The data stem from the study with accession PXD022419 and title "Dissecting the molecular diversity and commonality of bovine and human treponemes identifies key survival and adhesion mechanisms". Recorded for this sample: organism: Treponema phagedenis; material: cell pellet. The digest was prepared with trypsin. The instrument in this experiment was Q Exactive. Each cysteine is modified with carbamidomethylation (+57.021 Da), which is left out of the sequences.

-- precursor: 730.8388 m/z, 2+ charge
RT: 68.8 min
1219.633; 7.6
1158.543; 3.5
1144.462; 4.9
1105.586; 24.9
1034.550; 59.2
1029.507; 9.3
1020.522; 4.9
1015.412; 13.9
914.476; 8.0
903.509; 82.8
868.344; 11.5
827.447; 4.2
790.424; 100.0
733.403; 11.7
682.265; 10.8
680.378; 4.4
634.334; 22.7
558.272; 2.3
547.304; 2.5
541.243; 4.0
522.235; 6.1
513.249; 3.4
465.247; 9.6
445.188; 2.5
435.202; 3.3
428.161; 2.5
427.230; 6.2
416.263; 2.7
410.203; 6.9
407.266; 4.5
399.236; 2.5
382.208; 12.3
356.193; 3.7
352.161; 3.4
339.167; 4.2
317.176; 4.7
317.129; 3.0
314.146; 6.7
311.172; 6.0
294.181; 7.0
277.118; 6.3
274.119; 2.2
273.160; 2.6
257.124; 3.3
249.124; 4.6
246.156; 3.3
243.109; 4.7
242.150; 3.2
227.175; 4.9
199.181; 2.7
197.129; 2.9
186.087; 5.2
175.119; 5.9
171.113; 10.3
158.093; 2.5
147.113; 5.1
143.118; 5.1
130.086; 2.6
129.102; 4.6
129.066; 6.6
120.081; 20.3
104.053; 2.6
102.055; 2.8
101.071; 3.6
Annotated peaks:
m/z 120.081: imm(F)
m/z 1029.507: y8
m/z 914.476: y7
m/z 294.181: y2
m/z 129.066: b2
m/z 147.113: y1
m/z 129.102: y1-18
m/z 407.266: y3
m/z 680.378: y5
m/z 827.447: y6
m/z 101.071: a2
m/z 1158.543: y9
m/z 102.055: imm(E)
m/z 130.086: y1-17
Top candidate: GASSEDSFSWIFK [fairly high]
Modifications: none
Precursor error: +0.7 ppm
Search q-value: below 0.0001
Measured neutral mass: 1459.663 Da
Further peaks fit a co-eluting peptide: LGANAMLGVSMAVAR (2+), giving b2 171.113, y1 175.119, b3 242.150, y2 246.156, b4 356.193, y4 416.263, b5 427.230, y5 547.304, b6 558.272, y6 634.334, y7 733.403, y8 790.424, y9 903.509, y10 1034.550, y11 1105.586, y12 1219.633